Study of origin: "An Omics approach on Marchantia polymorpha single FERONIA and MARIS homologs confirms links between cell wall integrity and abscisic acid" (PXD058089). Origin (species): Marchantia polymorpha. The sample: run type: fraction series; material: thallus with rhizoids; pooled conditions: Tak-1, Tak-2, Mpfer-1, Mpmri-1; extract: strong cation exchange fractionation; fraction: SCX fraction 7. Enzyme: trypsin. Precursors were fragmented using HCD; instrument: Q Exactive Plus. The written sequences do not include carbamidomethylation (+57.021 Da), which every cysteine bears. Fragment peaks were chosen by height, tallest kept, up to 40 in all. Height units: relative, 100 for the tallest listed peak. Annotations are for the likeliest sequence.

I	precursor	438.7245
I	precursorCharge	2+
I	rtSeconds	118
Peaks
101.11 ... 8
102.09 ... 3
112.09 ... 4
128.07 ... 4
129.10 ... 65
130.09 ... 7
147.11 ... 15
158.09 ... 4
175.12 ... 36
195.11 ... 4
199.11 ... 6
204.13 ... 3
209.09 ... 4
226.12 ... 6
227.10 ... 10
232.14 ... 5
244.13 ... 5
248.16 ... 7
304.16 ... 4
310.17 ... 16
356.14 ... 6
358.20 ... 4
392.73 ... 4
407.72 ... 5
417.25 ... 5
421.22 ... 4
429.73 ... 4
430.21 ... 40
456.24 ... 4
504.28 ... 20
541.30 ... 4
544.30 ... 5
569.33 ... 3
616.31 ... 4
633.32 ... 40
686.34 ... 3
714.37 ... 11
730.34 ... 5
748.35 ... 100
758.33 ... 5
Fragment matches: 175.12 [y1+ +R] | 304.16 [y2+ +E] | 417.25 [y3+ +I] | 504.28 [y4+ +S] | 633.32 [y5+ +E] | 748.35 [y6+ +D] | 244.13 [b2+ +KD] | 158.09 [y1-NH3+] | 730.34 [y6-H2O+] | 226.12 [b2-H2O+] | 227.10 [b2-NH3+] | 356.14 [b3-NH3+] | 101.11 [a1+] | 430.21 [precursor-NH3++] | 112.09 [immonium R-NH3]
Best candidate: KDESIER, 0.99
Modifications: none
Molecular formula: C35H61N11O15
Calculated mass: 875.4349 Da
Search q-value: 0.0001
Neutral mass: 875.434 Da
Residues the ladder does not order: none